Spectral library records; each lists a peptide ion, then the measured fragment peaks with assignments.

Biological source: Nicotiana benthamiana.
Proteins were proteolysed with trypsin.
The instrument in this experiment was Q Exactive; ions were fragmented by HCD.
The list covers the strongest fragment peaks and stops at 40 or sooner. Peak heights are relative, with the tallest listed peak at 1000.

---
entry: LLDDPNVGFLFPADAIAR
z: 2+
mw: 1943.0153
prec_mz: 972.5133
mz_array: [175.119, 186.123, 199.180, 201.123, 212.103, 226.118, 227.175, 311.171, 328.187, 342.204, 359.203, 430.276, 457.229, 479.259, 541.223, 591.312, 652.296, 654.312, 668.326, 679.376, 713.393, 723.341, 744.396, 750.364, 761.412, 767.389, 768.404, 822.408, 860.461, 876.438, 923.500, 964.478, 967.471, 977.488, 1120.614, 1163.558, 1177.633, 1276.702, 1390.734, 1487.796]
intensity_array: [136, 53, 130, 67, 163, 99, 73, 189, 54, 55, 71, 142, 88, 114, 57, 68, 61, 67, 63, 171, 508, 90, 110, 57, 74, 159, 52, 65, 342, 78, 73, 56, 61, 149, 165, 110, 1000, 110, 70, 188]
ann: ["y1", null, "a2", null, "PN internal", null, "b2", "PNV internal", null, "b3", null, "y4", "b4", null, null, null, null, null, "b6", null, "y7", null, "y14²⁺", "b7-NH3", null, "b7", null, null, "y8", null, null, null, null, null, "y10", null, "y11", "y12", "y13", "y14"]
Certainty: 99%

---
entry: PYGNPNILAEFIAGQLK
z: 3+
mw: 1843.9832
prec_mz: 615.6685
mz_array: [175.119, 187.144, 201.086, 212.103, 215.139, 243.133, 257.124, 260.197, 299.634, 322.144, 378.687, 393.212, 401.285, 432.188, 445.277, 516.313, 626.258, 629.399, 643.283, 700.328, 728.370, 739.341, 756.365, 762.451, 776.466, 785.418, 802.444, 813.409, 819.470, 866.963, 870.445, 896.441, 905.506, 914.457, 932.554, 976.544, 1069.525, 1084.559, 1089.624, 1231.648]
intensity_array: [175, 95, 85, 95, 283, 139, 114, 86, 202, 157, 162, 99, 251, 212, 288, 1000, 145, 229, 322, 126, 96, 94, 456, 244, 220, 122, 476, 119, 963, 226, 114, 321, 196, 339, 197, 382, 140, 316, 124, 99]
ann: [null, null, "AE internal", "NP internal", null, null, "AGQ internal", "y2", null, null, null, null, null, "b4", "y4", "y5", "b6-NH3", "y6", "b6", null, "a7", "b7-NH3", "b7", null, "y7", null, null, null, null, null, null, null, "y8", null, null, "y9", "b10", null, "y10", null]
Certainty: 99%

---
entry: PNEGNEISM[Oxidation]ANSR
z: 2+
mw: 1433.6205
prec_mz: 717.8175
mz_array: [167.081, 175.119, 184.108, 212.103, 244.093, 288.203, 341.145, 353.652, 381.142, 447.232, 467.192, 495.187, 512.211, 617.299, 624.231, 641.256, 645.359, 669.312, 677.307, 681.298, 682.315, 685.820, 691.296, 707.276, 709.315, 710.284, 726.360, 730.379, 794.381, 859.431, 923.427, 973.470, 1030.492, 1037.471, 1094.488, 1159.530, 1223.532, 1273.581, 1337.579, 1338.562]
intensity_array: [80, 117, 110, 308, 76, 253, 125, 53, 66, 77, 73, 72, 61, 173, 91, 68, 252, 106, 48, 354, 74, 241, 97, 51, 104, 50, 1000, 155, 187, 108, 124, 71, 147, 60, 205, 155, 127, 91, 93, 58]
ann: [null, "y1", "a2", "b2", "NE internal", null, "b3", null, "b4-NH3", "y4", null, "b5-NH3", "b5", "y6-CH4SO", "b6-NH3", "b6", null, null, null, "y6", null, "parent-CH4SO²⁺", null, null, null, null, null, null, "y7", "y8-CH4SO", "y8", "y9-CH4SO", "y10-CH4SO", "y9", "y10", "y11-CH4SO", "y11", "y12-CH4SO", "y12", null]
Certainty: 99%

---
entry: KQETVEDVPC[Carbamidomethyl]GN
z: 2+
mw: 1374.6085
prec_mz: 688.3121
mz_array: [173.055, 175.118, 181.061, 190.082, 198.086, 201.123, 218.058, 224.102, 230.096, 235.144, 258.090, 315.111, 338.181, 350.113, 361.027, 429.156, 430.139, 446.273, 447.165, 453.210, 560.276, 568.311, 582.253, 586.321, 628.307, 646.740, 668.333, 670.337, 671.325, 678.744, 679.832, 708.403, 715.365, 812.382, 830.391, 901.461, 911.451, 929.454, 1079.229, 1186.551]
intensity_array: [106, 152, 51, 83, 85, 53, 55, 56, 123, 103, 406, 138, 192, 210, 54, 56, 222, 148, 1000, 83, 75, 66, 46, 75, 220, 61, 107, 113, 108, 80, 60, 298, 71, 61, 155, 117, 160, 559, 46, 45]
ann: ["y2-NH3", null, null, "y2", null, "TV internal", "C[Carbamidomethyl]G internal", null, "PC[Carbamidomethyl]-CO internal", null, "PC[Carbamidomethyl] internal", "PC[Carbamidomethyl]G internal", null, "y3", null, "y4-H2O", "y4-NH3", null, "y4", null, null, "b5-H2O", null, "b5", null, null, null, null, null, null, null, null, "b6", "b7-H2O", "b7", "a8", "b8-H2O", "b8", null, "b10"]
Certainty: 99%